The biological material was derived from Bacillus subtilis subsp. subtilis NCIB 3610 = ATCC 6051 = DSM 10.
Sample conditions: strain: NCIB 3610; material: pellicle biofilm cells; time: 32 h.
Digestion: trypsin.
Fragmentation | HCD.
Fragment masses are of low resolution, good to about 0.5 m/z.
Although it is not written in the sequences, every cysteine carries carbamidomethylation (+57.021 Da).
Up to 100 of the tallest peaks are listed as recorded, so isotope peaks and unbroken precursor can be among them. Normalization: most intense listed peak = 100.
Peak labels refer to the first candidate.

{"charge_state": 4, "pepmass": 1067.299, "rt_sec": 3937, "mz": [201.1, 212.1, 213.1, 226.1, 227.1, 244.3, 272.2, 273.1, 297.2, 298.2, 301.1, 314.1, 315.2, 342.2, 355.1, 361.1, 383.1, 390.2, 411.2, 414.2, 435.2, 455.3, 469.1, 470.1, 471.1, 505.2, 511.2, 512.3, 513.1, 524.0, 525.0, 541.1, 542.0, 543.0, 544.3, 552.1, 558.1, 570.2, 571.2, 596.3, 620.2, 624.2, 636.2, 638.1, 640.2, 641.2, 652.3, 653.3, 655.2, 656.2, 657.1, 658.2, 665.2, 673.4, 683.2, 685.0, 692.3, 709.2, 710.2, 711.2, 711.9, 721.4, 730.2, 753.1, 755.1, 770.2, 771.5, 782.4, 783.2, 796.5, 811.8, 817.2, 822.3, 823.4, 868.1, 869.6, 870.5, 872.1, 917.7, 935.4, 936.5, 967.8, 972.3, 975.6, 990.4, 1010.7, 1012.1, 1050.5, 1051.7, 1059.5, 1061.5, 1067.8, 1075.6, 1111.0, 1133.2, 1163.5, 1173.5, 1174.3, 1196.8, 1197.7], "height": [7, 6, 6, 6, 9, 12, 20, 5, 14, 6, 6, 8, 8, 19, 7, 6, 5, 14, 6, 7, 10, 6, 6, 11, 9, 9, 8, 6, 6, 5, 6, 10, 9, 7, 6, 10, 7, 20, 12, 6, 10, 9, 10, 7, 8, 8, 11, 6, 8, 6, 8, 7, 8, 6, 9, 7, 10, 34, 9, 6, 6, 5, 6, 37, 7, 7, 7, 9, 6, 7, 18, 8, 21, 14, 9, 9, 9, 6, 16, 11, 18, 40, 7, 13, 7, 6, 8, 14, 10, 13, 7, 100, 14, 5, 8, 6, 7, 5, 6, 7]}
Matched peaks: y3 +NTR = 390.2; y4 +D = 505.2; y5 +F = 652.3; y6 +G = 709.2; y7 +I = 822.3; y8 +I = 935.4; y9 +D = 1050.5; y10 +L = 1163.5; y13++ +PED = 753.1; y19++ = 1059.5; y25+++ = 917.7; b2 +KP = 226.1; b8 = 782.4; b13++ = 673.4; b19++ = 975.6; b21++ +AQ = 1075.6; b23++ +DQ = 1196.8; y6-NH3 = 692.3; a6 = 596.3; y6 M+1 = 710.2; y7 M+1 = 823.4; y9 M+1 = 1051.7
Candidates:
1. KPTAILSATDEM(+15.99)ALGIIHAAQDQGLSIPEDLDIIGFDNTR - 99%
Matched intensity: 27%; Bond coverage: 16 of 39; From protein: Catabolite control protein A (ccpA, P25144); Observed mass: 4265.167 Da; Stretches of unproven order: K1-P2, T3-A8, T9-A13, L14-G15, I16-A19, A20-Q21, D22-Q23, G24-I27, P28-D30, N38-R40